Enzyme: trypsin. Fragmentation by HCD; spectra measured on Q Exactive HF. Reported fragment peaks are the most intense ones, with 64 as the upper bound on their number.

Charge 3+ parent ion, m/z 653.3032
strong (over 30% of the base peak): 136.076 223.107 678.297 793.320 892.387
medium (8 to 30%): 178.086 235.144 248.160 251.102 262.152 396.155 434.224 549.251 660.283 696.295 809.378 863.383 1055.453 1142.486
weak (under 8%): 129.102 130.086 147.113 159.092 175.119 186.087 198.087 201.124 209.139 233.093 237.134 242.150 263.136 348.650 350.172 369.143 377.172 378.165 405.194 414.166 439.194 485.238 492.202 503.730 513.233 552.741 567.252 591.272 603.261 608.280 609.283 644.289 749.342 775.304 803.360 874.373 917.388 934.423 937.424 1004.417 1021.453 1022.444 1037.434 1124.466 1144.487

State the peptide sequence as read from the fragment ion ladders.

The neutral mass of the precursor (m/z 653.3032, 3+) is 1956.888 Da.

Reading from the C-terminal end, the y series starts at water plus a proton (19.018):
y1 175.119: +156.101 = R
y2 262.152: +87.033 = S
y4 492.202: +230.050 = perhaps D + D
y5 591.272: +99.070 = V
y6 678.297: +87.025 = S
y7 749.342: +71.045 = A
y8 863.383: +114.041 = N
y9 934.423: +71.040 = A
y10 1021.453: +87.030 = S
From the end of the y ladder to the whole peptide (MH+): 936.44 = an unresolved gap

The b series is read from the N-terminus and starts from a proton (1.007):
b2 237.134: +236.127 = a gap that may be H + V (this step gives no order)
b4 439.194: +202.060 = a gap that may be A + M, or C + V, or D + S (this step gives no order)
b5 567.252: +128.058 = Q
b6 696.295: +129.043 = E
b7 809.378: +113.083 = L/I

Joining the ladders at b 809.378 and y 1021.453: 128.07 = Q

What the steps support is (236.127 Da)(202.060 Da)QELQSANASV(230.050 Da)SR; they leave the rest open. I and L are not distinguished.

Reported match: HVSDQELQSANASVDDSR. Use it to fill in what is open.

HV accounts for the 236.127 gap (calc. 236.127).
SD accounts for the 202.060 gap (calc. 202.059).
DD accounts for the 230.050 gap (calc. 230.054).
Whole peptide: calculated 1956.877 Da, measured 1956.888.

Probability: 99%
Marked peaks: 892.387 is b17++, 678.297 is y6, 696.295 is b6, 262.152 is y2, 863.383 is y8, 809.378 is b7, 1021.453 is y10, 749.342 is y7, 237.134 is b2, 567.252 is b5, 591.272 is y5, 503.730 is b9-H2O++, 492.202 is y4, 175.119 is y1, 934.423 is y9, 209.139 is a2, 348.650 is b6++, 439.194 is b4, 917.388 is y9-NH3, 1004.417 is y10-NH3, 405.194 is b7++